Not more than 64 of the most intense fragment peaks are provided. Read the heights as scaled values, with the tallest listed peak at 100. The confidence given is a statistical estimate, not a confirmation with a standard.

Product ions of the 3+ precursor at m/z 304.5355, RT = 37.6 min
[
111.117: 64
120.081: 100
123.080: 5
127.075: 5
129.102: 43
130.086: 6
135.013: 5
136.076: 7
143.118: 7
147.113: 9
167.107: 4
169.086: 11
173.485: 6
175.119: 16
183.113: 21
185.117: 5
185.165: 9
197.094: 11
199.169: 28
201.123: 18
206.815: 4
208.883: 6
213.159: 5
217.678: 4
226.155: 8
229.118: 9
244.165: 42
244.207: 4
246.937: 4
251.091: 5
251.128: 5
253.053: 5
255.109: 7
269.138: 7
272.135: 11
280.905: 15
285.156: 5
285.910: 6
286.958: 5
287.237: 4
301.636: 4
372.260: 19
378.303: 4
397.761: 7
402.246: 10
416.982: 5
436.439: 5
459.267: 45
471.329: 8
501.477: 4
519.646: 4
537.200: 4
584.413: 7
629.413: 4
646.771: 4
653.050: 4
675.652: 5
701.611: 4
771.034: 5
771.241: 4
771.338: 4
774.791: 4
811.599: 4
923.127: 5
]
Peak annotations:
147.113,y1 +K
244.165,y2 +P
372.260,y3 +K
471.329,y4 +V
584.413,y5 +L
229.118,b2 +VE
129.102,y1-H2O
130.086,y1-NH3
226.155,y2-H2O
397.761,y7-H2O^2
201.123,a2
Rank 1: VEVLVKPK - 99%
PTMs: none
Formula: C43H78N10O11
Theoretical neutral mass: 910.5852 Da
Bonds covered: 6 of 7
Protein: FACT complex subunit (CHLRE_12g540076v5, A0A2K3D701)
Protein positions: 105-112

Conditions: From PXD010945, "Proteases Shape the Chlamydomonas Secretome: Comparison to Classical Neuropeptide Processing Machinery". Sample from Chlamydomonas reinhardtii. Recorded for this sample: material: soluble secretome of mating gametes; extract: SDS-PAGE gel slice, tryptic digest. Proteolysis was carried out with trypsin. Which instrument? Orbitrap Fusion.